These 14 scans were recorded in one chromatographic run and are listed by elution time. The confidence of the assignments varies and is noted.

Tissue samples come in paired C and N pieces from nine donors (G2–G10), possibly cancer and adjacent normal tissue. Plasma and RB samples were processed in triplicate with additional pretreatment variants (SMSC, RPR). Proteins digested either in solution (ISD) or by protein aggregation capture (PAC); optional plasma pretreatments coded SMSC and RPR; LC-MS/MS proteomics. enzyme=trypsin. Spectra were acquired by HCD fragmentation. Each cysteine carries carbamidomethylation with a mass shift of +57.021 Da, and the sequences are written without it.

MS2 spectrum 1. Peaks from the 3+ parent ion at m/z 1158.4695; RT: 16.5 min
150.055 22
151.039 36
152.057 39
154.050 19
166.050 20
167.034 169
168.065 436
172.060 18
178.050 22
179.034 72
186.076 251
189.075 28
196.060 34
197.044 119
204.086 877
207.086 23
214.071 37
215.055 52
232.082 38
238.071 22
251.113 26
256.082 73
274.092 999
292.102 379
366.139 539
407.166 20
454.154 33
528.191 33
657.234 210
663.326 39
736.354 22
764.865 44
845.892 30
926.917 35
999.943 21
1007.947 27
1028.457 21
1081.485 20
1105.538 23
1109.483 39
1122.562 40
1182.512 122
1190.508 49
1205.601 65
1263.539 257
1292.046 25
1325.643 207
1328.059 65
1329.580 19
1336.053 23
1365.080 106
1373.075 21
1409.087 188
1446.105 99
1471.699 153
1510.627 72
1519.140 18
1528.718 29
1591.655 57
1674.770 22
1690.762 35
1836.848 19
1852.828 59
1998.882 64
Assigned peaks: no assignments
Hits: unidentified

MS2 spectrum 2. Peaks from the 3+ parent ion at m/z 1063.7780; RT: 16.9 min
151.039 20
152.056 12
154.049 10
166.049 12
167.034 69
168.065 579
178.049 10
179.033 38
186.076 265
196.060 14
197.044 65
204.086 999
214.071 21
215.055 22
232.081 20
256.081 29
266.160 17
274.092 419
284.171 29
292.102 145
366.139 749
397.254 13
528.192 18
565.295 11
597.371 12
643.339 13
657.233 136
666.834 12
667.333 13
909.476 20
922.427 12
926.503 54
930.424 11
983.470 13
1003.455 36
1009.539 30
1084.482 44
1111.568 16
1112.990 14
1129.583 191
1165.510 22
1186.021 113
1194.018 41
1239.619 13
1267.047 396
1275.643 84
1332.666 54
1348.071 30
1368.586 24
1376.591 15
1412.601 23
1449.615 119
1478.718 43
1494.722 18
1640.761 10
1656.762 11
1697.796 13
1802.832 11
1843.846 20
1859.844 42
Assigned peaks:
ion	m/z
y2 +HK	284.171
y3 +L	397.254
y5 +SL	597.371
b6	643.339
y2-H2O	266.160
HexNAc-2H2O oxonium	168.065
HexNAc-H2O oxonium	186.076
HexNAc oxonium	204.086
NeuAc-H2O oxonium	274.092
NeuAc oxonium	292.102
HexHexNAc oxonium	366.139
Hex2HexNAc oxonium	528.192
Y1++	565.295
HexHexNAcNeuAc oxonium	657.233
Y2++	666.834
Y0	926.503
Y1	1129.583
Y1+Fuc	1275.643
Y2	1332.666
Y2+Fuc	1478.718
Y3	1494.722
Y4	1656.762
Y2++ M+1	667.333
Hits:
* N[Glycan:HexNAc5Hex5Fuc1NeuAc1]QSSLLHK 90%
Formula: C126H209N19O75 | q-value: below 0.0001

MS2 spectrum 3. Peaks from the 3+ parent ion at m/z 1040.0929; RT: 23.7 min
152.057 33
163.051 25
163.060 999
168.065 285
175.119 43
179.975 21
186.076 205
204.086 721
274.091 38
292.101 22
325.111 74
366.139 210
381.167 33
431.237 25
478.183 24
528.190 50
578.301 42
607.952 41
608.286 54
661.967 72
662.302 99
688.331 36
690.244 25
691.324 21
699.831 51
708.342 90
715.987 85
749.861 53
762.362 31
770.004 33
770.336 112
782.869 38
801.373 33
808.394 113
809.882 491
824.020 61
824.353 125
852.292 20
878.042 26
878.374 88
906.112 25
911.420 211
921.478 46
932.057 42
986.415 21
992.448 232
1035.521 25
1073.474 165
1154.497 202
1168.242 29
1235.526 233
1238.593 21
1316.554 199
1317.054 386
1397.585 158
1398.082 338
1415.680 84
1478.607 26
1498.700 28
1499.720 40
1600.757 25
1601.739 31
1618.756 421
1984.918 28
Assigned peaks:
ion	m/z
y1 +R	175.119
y3 +QQ	431.237
y4 +F	578.301
y6 +TE	808.394
y7 +I	921.478
y8 +N	1035.521
b3 +WGH	381.167
b4-NH3	478.183
HexNAc-2H2O oxonium	168.065
HexNAc-H2O oxonium	186.076
HexNAc oxonium	204.086
HexHexNAc oxonium	366.139
Hex2HexNAc oxonium	528.190
Y2+++	607.952
Y3+++	661.967
Y0++	708.342
Y4+++	715.987
Y5+++	770.004
Y1++	809.882
Y2++	911.420
Y3++	992.448
Y4++	1073.474
Y5++	1154.497
Y0	1415.680
Y1	1618.756
Y2+++ M+1	608.286
Y3+++ M+1	662.302
Hits:
* WGHNITEFQQR carrying about 1703 Da of N-glycan of unsettled composition 90%

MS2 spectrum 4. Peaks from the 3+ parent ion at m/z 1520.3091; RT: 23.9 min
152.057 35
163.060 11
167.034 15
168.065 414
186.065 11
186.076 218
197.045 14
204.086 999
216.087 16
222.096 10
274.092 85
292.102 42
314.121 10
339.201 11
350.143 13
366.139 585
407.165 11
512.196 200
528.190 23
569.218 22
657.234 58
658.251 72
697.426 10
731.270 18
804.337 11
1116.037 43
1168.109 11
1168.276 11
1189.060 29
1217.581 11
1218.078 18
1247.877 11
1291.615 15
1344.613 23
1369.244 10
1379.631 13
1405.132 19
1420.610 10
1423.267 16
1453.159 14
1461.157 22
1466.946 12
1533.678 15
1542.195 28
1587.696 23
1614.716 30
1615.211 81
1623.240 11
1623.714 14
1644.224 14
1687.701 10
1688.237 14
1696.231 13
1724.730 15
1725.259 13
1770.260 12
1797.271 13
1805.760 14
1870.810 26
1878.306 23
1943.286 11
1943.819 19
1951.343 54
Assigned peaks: no assignments
Hits: unidentified

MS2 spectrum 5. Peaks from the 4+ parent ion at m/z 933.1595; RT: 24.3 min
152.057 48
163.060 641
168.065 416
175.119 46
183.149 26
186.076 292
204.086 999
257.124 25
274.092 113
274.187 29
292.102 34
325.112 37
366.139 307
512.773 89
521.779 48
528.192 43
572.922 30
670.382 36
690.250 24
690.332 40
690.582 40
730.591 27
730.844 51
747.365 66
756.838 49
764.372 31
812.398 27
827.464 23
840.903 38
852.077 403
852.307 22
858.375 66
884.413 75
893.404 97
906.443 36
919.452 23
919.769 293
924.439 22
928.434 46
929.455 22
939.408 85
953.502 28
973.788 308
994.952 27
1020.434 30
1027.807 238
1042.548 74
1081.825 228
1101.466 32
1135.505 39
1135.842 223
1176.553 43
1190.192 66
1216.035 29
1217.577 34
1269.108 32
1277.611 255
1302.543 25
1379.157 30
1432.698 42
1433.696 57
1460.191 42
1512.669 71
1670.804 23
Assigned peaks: no assignments
Hits: none found

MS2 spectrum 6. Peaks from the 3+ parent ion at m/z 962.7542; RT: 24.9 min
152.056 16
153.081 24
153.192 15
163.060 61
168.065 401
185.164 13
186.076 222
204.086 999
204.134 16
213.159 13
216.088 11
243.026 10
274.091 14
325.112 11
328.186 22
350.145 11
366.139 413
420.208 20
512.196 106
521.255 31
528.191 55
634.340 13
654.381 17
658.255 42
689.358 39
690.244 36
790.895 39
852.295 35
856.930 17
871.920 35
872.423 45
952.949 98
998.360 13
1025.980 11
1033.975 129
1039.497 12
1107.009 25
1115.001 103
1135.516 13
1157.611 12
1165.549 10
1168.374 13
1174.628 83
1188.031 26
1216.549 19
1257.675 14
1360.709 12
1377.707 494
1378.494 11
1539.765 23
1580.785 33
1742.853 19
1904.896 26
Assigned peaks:
ion	m/z
y2 +GK	204.134
y4 +SE	420.208
y5 +T	521.255
y6 +L	634.340
b2 +IV	213.159
b3 +D	328.186
b6 +VNL	654.381
a2	185.164
HexNAc-2H2O oxonium	168.065
HexNAc-H2O oxonium	186.076
HexNAc oxonium	204.086
HexHexNAc oxonium	366.139
HexHexNAcFuc oxonium	512.196
Hex2HexNAc oxonium	528.191
Y1++	689.358
Y2++	790.895
Y3++	871.920
Y4++	952.949
Y5++	1033.975
Y0	1174.628
Y1	1377.707
Y2	1580.785
Y3	1742.853
Y4	1904.896
Y3++ M+1	872.423
Hits:
* IVDVNLTSEGK plus an N-glycan near 1712 Da; its composition is open 90%

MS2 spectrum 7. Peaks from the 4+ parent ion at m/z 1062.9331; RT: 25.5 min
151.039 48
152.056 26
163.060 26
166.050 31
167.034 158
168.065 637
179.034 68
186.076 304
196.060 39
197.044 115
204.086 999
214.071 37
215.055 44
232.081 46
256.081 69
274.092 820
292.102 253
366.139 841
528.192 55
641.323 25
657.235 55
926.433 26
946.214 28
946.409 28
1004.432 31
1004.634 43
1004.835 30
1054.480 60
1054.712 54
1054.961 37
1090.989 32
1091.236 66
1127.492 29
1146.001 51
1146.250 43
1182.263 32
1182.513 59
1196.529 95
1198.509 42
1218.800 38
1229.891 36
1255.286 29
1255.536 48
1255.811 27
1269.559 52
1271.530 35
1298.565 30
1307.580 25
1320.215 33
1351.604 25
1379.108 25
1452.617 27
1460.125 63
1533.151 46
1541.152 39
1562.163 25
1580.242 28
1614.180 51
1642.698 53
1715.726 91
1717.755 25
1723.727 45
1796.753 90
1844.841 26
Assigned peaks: no assignments
Hits: unidentified

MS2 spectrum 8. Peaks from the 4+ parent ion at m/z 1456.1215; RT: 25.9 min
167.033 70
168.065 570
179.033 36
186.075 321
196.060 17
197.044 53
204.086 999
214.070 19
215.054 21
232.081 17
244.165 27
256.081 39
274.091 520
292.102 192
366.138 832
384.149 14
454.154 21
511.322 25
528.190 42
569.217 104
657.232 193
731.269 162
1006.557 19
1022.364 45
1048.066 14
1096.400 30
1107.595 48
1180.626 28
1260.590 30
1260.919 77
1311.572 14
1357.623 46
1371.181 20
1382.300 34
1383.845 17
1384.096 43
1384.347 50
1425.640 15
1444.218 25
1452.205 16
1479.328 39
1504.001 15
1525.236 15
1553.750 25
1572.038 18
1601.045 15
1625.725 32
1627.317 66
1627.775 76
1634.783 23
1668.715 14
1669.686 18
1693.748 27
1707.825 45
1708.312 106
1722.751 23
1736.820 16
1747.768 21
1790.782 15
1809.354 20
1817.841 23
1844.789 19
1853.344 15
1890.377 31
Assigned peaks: no assignments
Hits: unknown

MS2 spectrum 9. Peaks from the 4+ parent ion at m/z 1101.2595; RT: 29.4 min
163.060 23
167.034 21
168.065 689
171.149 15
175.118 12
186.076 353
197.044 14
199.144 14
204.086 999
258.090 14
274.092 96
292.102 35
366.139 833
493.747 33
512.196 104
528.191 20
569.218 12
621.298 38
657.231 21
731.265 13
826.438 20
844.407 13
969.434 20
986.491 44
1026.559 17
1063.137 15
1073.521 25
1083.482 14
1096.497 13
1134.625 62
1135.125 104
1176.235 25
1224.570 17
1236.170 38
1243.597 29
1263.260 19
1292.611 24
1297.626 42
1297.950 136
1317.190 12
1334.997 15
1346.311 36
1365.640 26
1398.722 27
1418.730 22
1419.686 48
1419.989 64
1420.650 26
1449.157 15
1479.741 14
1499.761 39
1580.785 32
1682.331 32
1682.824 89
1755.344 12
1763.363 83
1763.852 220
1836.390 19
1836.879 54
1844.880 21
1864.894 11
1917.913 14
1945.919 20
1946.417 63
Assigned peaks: no assignments
Hits: unidentified

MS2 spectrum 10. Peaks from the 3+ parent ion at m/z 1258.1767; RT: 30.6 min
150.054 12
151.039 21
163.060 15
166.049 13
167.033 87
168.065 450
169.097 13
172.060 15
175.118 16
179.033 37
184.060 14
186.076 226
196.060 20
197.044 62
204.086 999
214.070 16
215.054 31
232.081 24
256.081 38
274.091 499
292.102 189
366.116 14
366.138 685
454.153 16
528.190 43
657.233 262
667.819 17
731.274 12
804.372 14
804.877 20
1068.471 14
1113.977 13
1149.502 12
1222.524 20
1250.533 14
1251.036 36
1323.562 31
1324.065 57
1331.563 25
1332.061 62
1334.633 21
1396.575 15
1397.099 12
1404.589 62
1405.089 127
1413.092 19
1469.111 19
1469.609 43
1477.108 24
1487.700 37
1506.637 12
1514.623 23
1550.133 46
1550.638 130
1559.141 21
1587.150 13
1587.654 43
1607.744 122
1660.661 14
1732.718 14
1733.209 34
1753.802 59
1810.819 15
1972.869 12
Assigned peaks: no assignments
Hits: no confident match

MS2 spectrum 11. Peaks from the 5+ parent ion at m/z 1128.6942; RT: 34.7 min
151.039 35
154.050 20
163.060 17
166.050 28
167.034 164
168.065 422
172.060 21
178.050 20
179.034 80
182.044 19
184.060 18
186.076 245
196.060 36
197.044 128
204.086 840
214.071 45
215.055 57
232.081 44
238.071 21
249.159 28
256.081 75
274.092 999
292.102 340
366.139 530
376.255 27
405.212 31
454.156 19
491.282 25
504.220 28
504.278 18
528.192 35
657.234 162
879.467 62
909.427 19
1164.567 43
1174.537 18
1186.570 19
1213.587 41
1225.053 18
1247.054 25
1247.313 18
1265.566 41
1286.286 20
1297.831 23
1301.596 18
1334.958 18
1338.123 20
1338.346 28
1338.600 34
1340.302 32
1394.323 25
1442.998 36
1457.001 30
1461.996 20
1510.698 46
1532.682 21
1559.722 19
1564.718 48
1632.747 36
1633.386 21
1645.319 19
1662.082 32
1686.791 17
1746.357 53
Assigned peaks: no assignments
Hits: no confident match

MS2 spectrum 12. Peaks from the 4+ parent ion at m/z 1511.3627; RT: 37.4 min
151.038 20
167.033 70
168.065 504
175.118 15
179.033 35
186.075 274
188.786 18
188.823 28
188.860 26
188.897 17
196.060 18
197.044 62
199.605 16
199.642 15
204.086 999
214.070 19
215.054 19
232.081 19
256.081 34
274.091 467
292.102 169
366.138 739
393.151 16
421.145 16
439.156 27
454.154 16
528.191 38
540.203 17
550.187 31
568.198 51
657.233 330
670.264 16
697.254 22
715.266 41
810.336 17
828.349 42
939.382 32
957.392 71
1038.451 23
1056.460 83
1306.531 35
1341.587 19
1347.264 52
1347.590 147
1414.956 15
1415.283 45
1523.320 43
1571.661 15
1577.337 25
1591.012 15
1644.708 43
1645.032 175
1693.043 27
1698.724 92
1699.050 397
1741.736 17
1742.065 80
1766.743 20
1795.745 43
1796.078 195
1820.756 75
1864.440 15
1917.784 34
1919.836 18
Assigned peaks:
ion	m/z
y1 +R	175.118
b4	439.156
b5 +E	568.198
b6 +F	715.266
b7 +L	828.349
b8 +E	957.392
b9 +V	1056.460
b4-H2O	421.145
b5-H2O	550.187
b6-H2O	697.254
b7-H2O	810.336
b8-H2O	939.382
b9-H2O	1038.451
b31-NH3++	1741.736
a5	540.203
HexNAc-2H2O oxonium	168.065
HexNAc-H2O oxonium	186.075
HexNAc oxonium	204.086
NeuAc-H2O oxonium	274.091
NeuAc oxonium	292.102
HexHexNAc oxonium	366.138
Hex2HexNAc oxonium	528.191
HexHexNAcNeuAc oxonium	657.233
Y1+++	1347.264
Y2+++	1414.956
internal-PEAQED	670.264
Y1+++ M+1	1347.590
Y2+++ M+1	1415.283
Hits:
* EGDHEFLEVPEAQEDVEATFPVHQPGNYSCSYR plus an N-glycan near 2206 Da; its composition is open 90%

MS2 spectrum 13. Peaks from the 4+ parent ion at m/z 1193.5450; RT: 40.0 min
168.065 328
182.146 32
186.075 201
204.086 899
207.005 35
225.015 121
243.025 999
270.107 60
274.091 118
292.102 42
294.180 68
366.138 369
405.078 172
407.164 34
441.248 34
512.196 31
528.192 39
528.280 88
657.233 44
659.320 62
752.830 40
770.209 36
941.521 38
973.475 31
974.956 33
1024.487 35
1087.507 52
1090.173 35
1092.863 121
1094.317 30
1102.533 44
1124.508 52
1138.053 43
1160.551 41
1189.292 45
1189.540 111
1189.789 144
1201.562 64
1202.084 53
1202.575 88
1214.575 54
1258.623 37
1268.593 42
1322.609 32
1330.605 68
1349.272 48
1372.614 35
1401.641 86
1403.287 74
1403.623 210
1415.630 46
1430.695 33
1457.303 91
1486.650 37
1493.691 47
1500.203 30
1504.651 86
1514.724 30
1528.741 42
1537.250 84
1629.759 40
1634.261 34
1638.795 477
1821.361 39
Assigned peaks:
ion	m/z
y17++	974.956
y18++ +V	1024.487
y20++ +GV	1102.533
y21++ +A	1138.053
y22++ +Q	1202.084
y23++ +L	1258.623
y26++ +GTW	1430.695
HexNAc-2H2O oxonium	168.065
HexNAc-H2O oxonium	186.075
HexNAc oxonium	204.086
HexHexNAc oxonium	366.138
HexHexNAcFuc oxonium	512.196
Hex2HexNAc oxonium	528.192
Y1+++	1092.863
Y2+++	1160.551
Y3+++	1214.575
Y4+++	1268.593
Y5+++	1322.609
Y0++	1537.250
Y1++	1638.795
Y3++	1821.361
y22++ M+1	1202.575
Hits:
* VNGTWLQAGVVSWGEGCAQPNRPGIYTR carrying about 1696 Da of N-glycan of unsettled composition, taking the precursor as the M+2 isotope peak 90%

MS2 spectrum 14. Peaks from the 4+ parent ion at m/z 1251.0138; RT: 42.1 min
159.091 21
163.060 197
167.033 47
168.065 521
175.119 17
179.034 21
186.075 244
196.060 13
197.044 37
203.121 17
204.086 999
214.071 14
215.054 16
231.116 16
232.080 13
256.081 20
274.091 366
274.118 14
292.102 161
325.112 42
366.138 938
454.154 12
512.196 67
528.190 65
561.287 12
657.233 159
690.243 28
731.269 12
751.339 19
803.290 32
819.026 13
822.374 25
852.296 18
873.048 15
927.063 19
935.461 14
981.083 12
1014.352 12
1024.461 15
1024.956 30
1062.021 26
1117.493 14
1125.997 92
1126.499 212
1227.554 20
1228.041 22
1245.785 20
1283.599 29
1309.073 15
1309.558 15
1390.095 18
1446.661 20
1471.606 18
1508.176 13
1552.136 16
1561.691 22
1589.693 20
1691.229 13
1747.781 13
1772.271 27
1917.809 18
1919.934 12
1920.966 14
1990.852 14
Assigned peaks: no assignments
Hits: unidentified